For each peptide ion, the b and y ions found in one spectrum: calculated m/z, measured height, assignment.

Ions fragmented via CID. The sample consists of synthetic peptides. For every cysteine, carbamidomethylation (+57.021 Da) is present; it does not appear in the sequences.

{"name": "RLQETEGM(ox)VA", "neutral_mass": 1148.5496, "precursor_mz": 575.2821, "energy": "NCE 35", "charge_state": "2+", "mz": [189.123,270.192,393.180,398.251,481.224,522.223,527.294,530.758,623.271,628.341,752.313,757.384,961.441], "intensity": [0.030,0.010,0.030,0.030,0.220,0.290,0.080,1.000,0.020,0.030,0.020,0.050,0.200], "annotation": ["y_2","b_2","y_4","b_3","b_8 2+","y_5","b_4","b_9 2+","y_6","b_5","y_7","b_6","b_8"]}

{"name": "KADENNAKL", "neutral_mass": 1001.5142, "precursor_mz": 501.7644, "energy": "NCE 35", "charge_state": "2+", "mz": [200.139,260.197,315.166,331.234,402.198,436.217,444.209,445.277,559.320,672.295,688.362,743.332,803.389,871.427,874.427], "intensity": [0.010,0.020,0.020,0.020,0.040,0.150,0.220,1.000,0.020,0.020,0.030,0.160,0.030,0.040,0.060], "annotation": ["b_2","y_2","b_3","y_3","y_7 2+","b_8 2+","b_4","y_4","y_5","b_6","y_6","b_7","y_7","b_8","y_8"]}

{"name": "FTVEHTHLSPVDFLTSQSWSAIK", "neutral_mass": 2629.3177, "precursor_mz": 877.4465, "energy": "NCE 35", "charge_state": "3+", "mz": [260.197,331.234,346.192,348.192,410.222,418.266,477.234,483.246,504.261,526.762,560.803,575.288,604.345,614.293,624.822,634.338,682.336,691.377,715.341,741.385,755.870,789.912,812.412,819.436,833.428,852.400,862.936,889.970,906.468,958.499,965.484,970.481,1007.516,1009.023,1013.997,1052.516,1077.553,1107.037,1120.600,1142.074,1149.569,1150.553,1186.071,1191.608,1242.613,1248.637,1267.668,1363.664,1382.695,1510.733,1578.816], "intensity": [0.027,0.041,0.027,0.014,0.027,0.122,0.027,0.419,0.027,0.095,0.054,0.068,0.162,0.068,0.095,0.068,0.392,0.270,0.108,0.081,0.419,0.203,1.000,0.243,0.351,0.108,0.351,0.054,0.527,0.027,0.135,0.203,0.608,0.284,0.203,0.176,0.054,0.095,0.270,0.216,0.041,0.108,0.189,0.108,0.716,0.027,0.149,0.054,0.081,0.041,0.041], "annotation": ["y_2","y_3","y_6 2+","b_3","y_7 2+","y_4","b_4","b_8 2+","y_9 2+","b_9 2+","y_10 2+","b_10 2+","y_5","b_5","b_11 2+","y_11 2+","b_12 2+","y_6","b_6","y_13 2+","b_13 2+","y_14 2+","b_14 2+","y_7","y_15 2+","b_7","b_15 2+","y_16 2+","y_8","y_17 2+","b_8","b_17 2+","y_9","y_18 2+","b_18 2+","b_9","y_19 2+","b_19 2+","y_10","y_20 2+","b_10","b_20 2+","b_21 2+","y_21 2+","b_22 2+","b_11","y_11","b_12","y_12","b_13","y_14"]}

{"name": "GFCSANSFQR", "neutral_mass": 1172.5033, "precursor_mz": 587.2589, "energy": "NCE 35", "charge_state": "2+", "mz": [175.119,205.097,303.178,361.683,365.128,450.246,452.160,485.214,523.197,537.278,558.748,637.240,651.321,722.358,724.272,809.390,871.340,969.421,999.399], "intensity": [0.042,0.042,0.115,0.010,0.188,0.135,0.042,1.000,0.167,0.219,0.073,0.073,0.385,0.177,0.042,0.469,0.031,0.104,0.115], "annotation": ["y_1","b_2","y_2","y_6 2+","b_3","y_3","b_4","y_8 2+","b_5","y_4","y_9 2+","b_6","y_5","y_6","b_7","y_7","b_8","y_8","b_9"]}

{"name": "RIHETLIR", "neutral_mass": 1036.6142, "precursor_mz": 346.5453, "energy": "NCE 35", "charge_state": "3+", "mz": [175.119,201.147,204.129,251.671,268.651,270.192,288.203,316.192,319.174,375.716,384.722,401.287,407.251,432.259,441.264,502.335,536.294,631.377,637.342], "intensity": [0.410,0.050,0.500,0.030,0.600,0.250,0.510,0.030,0.460,0.150,0.130,0.480,1.000,0.040,0.020,0.630,0.050,0.210,0.030], "annotation": ["y_1","y_3 2+","b_3 2+","y_4 2+","b_4 2+","b_2","y_2","y_5 2+","b_5 2+","b_6 2+","y_6 2+","y_3","b_3","b_7 2+","y_7 2+","y_4","b_4","y_5","b_5"]}

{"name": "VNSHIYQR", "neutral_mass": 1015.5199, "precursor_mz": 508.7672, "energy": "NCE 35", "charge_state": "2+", "mz": [175.119,214.119,301.151,303.178,358.696,402.212,438.210,459.233,466.241,551.294,579.325,714.357,716.384,803.416,842.416,917.459], "intensity": [0.190,0.140,0.070,0.180,0.600,0.840,0.240,0.870,1.000,0.410,0.730,0.100,0.400,0.530,0.170,0.060], "annotation": ["y_1","b_2","b_3","y_2","y_5 2+","y_6 2+","b_4","y_7 2+","y_3","b_5","y_4","b_6","y_5","y_6","b_7","y_7"]}